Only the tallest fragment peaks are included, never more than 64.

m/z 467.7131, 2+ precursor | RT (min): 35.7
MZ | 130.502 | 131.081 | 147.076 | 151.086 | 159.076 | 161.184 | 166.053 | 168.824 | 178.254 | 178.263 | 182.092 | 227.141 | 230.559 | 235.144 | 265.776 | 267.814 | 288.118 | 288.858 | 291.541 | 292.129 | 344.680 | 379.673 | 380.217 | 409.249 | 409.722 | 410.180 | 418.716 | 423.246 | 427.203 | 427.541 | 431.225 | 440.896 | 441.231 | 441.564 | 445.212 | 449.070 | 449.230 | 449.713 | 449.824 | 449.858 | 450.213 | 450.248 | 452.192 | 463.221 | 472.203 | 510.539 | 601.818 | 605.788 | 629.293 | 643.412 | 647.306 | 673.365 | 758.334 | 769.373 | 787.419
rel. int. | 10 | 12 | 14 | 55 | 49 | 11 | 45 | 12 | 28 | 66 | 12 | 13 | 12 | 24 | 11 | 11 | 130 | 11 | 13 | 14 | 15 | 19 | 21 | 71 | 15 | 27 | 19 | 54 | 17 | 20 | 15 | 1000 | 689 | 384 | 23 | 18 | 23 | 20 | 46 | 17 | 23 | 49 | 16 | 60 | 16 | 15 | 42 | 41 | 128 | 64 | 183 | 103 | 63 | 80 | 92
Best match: SAEPSPTVM(+15.99)
ID confidence: 99%
Other candidates: none
Modified residues: oxidation on M9
Elemental formula: C38H63N9O16S
Calculated monoisotopic mass: 933.4113 Da
Error: +0.3 ppm
Explained intensity: 20%
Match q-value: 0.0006
Species: Homo sapiens
Observed mass: 933.412 Da
Order not fixed by the main ion series: S1-A2, P4-S5, P6-V8
Fragment annotation: a2 (131.081); b2 (159.076); y1 (166.053); b3 (288.118); y4-H2O (445.212); y4 (463.221); b5 (472.203); y6-H2O (629.293); y6 (647.306); y7-H2O (758.334); b8 (769.373)

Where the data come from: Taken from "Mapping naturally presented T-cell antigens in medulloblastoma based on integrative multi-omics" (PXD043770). The material is from Homo sapiens. Experimental condition: material: brain tumor tissue; clinical group: medulloblastoma; extract: HLA class I immunoprecipitation (W6/32). Protease treatment was omitted before the peptides were measured. Tandem mass spectra were obtained on Orbitrap Fusion Lumos by means of CID fragmentation.